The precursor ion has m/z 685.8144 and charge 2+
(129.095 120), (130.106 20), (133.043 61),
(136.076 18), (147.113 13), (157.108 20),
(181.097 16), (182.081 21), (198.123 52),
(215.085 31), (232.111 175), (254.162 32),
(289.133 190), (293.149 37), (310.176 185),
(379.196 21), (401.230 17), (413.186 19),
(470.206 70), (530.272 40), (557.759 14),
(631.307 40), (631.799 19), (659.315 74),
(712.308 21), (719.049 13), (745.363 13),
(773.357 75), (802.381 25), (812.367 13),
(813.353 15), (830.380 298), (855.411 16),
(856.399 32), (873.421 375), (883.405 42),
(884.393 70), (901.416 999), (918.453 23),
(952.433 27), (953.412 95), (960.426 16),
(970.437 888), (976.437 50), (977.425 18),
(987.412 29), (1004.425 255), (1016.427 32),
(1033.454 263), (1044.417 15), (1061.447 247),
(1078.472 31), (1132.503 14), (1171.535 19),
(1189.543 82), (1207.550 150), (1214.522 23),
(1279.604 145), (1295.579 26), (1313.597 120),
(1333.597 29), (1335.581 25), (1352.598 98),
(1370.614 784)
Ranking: {"RPFEENGACKYG": 0.99}
Mods: none | Theoretical neutral mass: 1369.6085 Da | Precursor mass error: +4.2 ppm | Share of listed intensity explained: 49% | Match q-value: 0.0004 | Protein match: mRNA decay activator protein ZFP36L1 (ZFP36L1, Q07352) | Position in protein: 121-132 | Taxon: Homo sapiens | Order taken from the database: K10-Y11
Peaks accounted for: 470.206 y4, 712.308 y7, 1214.522 y11, 254.162 b2, 401.230 b3, 530.272 b4, 659.315 b5, 773.357 b6, 830.380 b7, 901.416 b8, 1004.425 b9, 1295.579 b11, 812.367 b7-H2O, 813.353 b7-NH3, 883.405 b8-H2O, 884.393 b8-NH3, 557.759 b10-H2O^2, 745.363 a6, 802.381 a7, 873.421 a8, 976.437 a9, 1370.614 p, 136.076 imm Y

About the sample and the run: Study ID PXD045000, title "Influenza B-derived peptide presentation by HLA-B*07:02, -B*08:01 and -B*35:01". Sample from Homo sapiens. Sample details: strain: C1R.B*35:01; material: B-lymphoblastoid cells; genotype: transfected with HLA-B*35:01; treatment: uninfected; extract: HLA class I peptides immunopurified with W6/32 antibody; fraction: pool 2. Data were acquired on peptides that had not been treated with a protease. Source instrument: Q Exactive.